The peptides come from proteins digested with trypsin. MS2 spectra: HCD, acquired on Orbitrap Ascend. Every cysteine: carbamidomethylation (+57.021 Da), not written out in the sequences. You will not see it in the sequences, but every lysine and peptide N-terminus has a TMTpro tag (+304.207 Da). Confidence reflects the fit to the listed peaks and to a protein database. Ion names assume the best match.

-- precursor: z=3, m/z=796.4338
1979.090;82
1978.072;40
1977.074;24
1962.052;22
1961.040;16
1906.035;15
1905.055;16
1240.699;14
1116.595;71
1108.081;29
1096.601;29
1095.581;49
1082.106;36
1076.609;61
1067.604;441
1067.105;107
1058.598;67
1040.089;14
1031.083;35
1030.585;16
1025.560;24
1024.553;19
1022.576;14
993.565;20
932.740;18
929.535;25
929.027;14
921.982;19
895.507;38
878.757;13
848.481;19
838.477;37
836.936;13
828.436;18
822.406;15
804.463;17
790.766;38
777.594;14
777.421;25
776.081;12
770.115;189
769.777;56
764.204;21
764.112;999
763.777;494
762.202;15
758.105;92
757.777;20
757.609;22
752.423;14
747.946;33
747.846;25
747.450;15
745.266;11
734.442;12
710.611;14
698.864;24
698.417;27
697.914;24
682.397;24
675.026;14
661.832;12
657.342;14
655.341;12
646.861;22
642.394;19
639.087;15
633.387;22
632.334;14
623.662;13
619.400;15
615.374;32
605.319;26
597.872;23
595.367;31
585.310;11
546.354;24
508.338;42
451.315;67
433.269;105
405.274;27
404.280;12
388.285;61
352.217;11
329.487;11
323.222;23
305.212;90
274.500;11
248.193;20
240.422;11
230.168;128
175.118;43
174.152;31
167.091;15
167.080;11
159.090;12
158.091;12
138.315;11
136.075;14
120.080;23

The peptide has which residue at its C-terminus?
Lysine, written K.

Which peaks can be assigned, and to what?
m/z 451.315: y1 +K
m/z 508.338: y2 +G
m/z 595.367: y3 +S
m/z 682.397: y4 +S
m/z 895.507: y6 +VN
m/z 1024.553: y7 +E
m/z 1095.581: y8 +A
m/z 433.269: b1 +Q
m/z 546.354: b2 +I
m/z 646.861: b5++ +S(ph)FK
m/z 929.027: y12-H3PO4++
m/z 615.374: b3-H3PO4
m/z 597.872: b5-H3PO4++
m/z 633.387: b6-H3PO4++
m/z 697.914: b7-H3PO4++
m/z 747.450: b8-H3PO4++
m/z 804.463: b9-H3PO4++
m/z 405.274: a1
m/z 763.777: precursor-H3PO4+++
m/z 790.766: precursor-NH3+++
m/z 120.080: imm F
m/z 305.212: tag ion
m/z 698.417: b7-H3PO4++ M+1
m/z 764.112: precursor-H3PO4+++ M+1
m/z 929.535: y12-H3PO4++ M+1
m/z 1025.560: y7 M+1

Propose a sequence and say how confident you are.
{"QIS(ph)FKAEVNSSGK": 0.99}

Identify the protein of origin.
Ubiquitin-conjugating enzyme E2 J1 (UBE2J1, Q9Y385, Homo sapiens), residues 182 to 194; it is shared, with other genes numbering 1.